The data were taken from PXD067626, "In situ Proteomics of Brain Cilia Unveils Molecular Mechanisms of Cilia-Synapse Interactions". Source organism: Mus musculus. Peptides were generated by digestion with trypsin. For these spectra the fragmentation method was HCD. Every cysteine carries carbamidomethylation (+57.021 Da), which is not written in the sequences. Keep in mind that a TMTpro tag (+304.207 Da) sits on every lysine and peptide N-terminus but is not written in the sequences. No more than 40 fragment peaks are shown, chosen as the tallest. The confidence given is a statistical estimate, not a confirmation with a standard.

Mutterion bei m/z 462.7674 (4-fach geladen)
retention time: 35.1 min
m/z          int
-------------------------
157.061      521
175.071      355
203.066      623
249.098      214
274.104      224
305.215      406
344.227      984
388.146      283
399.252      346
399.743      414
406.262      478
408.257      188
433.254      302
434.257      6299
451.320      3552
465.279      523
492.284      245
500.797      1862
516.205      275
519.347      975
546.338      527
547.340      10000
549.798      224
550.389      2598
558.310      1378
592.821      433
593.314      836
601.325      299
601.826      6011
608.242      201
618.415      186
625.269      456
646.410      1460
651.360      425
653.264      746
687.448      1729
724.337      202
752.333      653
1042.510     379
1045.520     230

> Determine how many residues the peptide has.
Its length is 11 residues.

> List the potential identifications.
ELVSDANQHVK (confident)

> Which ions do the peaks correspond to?
b2 547.340
b1 434.257
y8++ 601.826
y1 451.320
y2 550.389
y6++ 500.797
y3 687.448
b3 646.410
y7++ 558.310
y3++ 344.227
a2 519.347
y8-NH3++ 593.314
int. SD 203.066
y5++ 465.279
a1 406.262
y8-H2O++ 592.821
y9++ 651.360
y4-NH3++ 399.743
intact tag 305.215
int. SD-CO 175.071
int. SDAN 388.146
y6-NH3++ 492.284
int. SDA 274.104
y7-NH3++ 549.798
y4++ 408.257
a3 618.415

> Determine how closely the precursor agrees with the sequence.
The calculated value is m/z 462.7672, and the resulting error is +0.4 ppm.

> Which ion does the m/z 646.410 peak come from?
That peak, m/z 646.410, is b3: the first 3 residues (ELV), charge 1+.

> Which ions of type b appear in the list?
b1, b2 and b3.